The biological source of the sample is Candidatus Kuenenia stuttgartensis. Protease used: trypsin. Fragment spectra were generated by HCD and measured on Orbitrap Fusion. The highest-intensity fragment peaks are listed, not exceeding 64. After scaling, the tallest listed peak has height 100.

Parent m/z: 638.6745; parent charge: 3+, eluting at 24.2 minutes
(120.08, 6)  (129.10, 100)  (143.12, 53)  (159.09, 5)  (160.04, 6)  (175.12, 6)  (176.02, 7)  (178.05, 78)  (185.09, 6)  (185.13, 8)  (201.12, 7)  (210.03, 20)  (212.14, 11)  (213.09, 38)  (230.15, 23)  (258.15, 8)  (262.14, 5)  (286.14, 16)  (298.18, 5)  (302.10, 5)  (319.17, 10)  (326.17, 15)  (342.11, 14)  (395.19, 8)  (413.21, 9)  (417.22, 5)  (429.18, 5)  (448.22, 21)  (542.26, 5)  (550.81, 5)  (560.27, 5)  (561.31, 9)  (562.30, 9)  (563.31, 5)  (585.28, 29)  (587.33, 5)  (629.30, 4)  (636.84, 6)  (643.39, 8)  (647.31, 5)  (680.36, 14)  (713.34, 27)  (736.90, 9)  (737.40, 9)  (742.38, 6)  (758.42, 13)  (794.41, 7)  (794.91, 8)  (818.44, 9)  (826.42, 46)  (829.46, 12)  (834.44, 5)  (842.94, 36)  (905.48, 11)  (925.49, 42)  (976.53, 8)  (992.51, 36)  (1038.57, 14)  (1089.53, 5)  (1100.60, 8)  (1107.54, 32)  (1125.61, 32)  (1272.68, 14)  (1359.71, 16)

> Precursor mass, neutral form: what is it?
The expression (m/z − 1.00728) × 3 evaluates to 1913.002 Da.

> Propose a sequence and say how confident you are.
TKPDISFSIVLQHEGSR (prob. 0.99)

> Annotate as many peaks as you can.
826.42: y7; 925.49: y8; 842.94: y15++; 1125.61: y10; 585.28: y5; 713.34: y6; 230.15: b2; 448.22: y4; 1359.71: y12; 326.17: internal-PDI; 680.36: y12++; 1038.57: y9; 1272.68: y11; 212.14: b2-H2O; 319.17: y3; 413.21: internal-PDIS; 737.40: y13++ isotope; 562.30: y15+++; 736.90: y13++; 794.91: y14++ isotope; 794.41: y14++; 120.08: immonium F; 636.84: y11++; 175.12: y1; 560.27: internal-PDISF; 647.31: internal-PDISFS; 563.31: y10++